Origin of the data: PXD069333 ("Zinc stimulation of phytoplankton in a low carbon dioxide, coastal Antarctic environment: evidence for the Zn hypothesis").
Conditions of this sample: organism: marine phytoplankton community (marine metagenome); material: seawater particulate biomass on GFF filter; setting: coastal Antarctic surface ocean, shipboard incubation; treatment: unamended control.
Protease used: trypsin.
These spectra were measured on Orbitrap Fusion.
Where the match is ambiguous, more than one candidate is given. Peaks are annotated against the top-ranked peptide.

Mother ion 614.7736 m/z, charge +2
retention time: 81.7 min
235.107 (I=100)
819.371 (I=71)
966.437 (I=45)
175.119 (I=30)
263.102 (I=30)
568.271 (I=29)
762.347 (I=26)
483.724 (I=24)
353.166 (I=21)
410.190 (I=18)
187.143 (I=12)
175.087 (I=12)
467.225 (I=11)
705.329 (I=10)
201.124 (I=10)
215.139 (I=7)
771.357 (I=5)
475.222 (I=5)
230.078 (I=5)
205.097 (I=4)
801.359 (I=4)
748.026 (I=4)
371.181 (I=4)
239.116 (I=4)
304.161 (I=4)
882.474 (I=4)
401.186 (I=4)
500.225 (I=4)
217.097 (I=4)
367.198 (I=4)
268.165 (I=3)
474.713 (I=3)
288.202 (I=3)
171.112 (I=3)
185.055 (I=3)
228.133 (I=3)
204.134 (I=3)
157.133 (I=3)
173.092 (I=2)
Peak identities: y(1) 175.12 | int. FG 205.10 | a(2) 235.11 | b(2) 263.10 | y(2) 304.16 | y(5)++ 353.17 | y(7)-H2O++ 401.19 | y(7)++ 410.19 | y(3) 467.23 | y(8)++ 483.72 | y(4) 568.27 | y(5) 705.33 | y(6) 762.35 | y(7)-H2O 801.36 | y(7) 819.37 | y(8) 966.44
Matches: {"DFFGGHTYER": 0.99}
Error: +1.4 ppm
Share of listed intensity explained: 80%
Bond coverage: 8 of 9
Measured neutral mass: 1227.533 Da
Order not fixed by the main ion series: D1-F2